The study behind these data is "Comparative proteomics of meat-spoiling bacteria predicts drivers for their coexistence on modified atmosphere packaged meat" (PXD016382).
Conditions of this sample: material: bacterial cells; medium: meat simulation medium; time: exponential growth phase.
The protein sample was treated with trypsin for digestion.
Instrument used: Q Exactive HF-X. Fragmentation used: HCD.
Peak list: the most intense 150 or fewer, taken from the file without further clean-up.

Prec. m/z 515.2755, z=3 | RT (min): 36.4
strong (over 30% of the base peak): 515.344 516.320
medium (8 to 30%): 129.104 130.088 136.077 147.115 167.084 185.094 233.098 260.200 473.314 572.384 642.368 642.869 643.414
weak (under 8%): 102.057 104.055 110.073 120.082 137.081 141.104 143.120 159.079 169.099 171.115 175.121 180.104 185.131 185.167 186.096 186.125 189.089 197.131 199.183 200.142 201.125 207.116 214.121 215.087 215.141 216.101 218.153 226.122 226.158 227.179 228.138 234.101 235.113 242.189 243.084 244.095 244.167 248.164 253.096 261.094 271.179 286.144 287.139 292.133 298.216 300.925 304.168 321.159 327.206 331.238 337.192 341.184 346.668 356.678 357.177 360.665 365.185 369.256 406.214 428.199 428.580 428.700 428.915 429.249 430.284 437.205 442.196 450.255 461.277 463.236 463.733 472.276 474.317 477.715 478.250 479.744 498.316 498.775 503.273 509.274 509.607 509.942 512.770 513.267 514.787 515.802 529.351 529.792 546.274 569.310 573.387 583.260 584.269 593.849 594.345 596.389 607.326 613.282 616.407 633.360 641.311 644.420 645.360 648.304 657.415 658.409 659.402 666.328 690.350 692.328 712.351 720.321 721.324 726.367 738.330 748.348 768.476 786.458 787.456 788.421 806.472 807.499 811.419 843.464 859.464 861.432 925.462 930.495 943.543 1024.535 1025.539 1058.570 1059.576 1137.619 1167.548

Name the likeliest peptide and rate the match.
EMPKDHYAVGGVLK
How sure: confident, 99%

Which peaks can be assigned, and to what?
mz,ion
642.368,y12++
233.098,a2
136.077,imm Y
129.104,y1-H2O
642.869,y12++ isotope
147.115,y1
572.384,y6
473.314,y5
643.414,y7
130.088,y1-NH3
260.200,y2
509.274,parent-H2O+++
428.580,y12+++
720.321,b6-H2O
509.607,parent-H2O+++ isotope
102.057,a1
428.915,y12+++ isotope
690.350,b13-H2O++
143.120,int(AV-CO)
226.158,int(PK)
228.138,int(AVG)
261.094,b2
360.665,b6-H2O++
478.250,int(PKDH)
110.073,imm H
573.387,y6 isotope
712.351,int(PKDHYA)
214.121,int(VGG)
472.276,y9++
1058.570,y10
171.115,int(AV)
644.420,y7 isotope
529.792,y10++
721.324,b6-H2O isotope
243.084,b2-H2O
633.360,y12-H2O++
442.196,b7-H2O++
341.184,int(PKD)
641.311,int(PKDHY)
509.942,parent-H2O+++ 2nd isotope
474.317,y5 isotope
738.330,b6
584.269,b11-H2O++
234.101,a2 isotope
104.055,imm M
429.249,y12+++ 2nd isotope
477.715,b8-H2O++
235.113,b4-NH3++
943.543,y9
137.081,imm Y isotope
327.206,int(GGVL)
1059.576,y10 isotope
242.189,y2-H2O
253.096,int(DH)
1167.548,b11-H2O
583.260,b5-H2O
292.133,b5-H2O++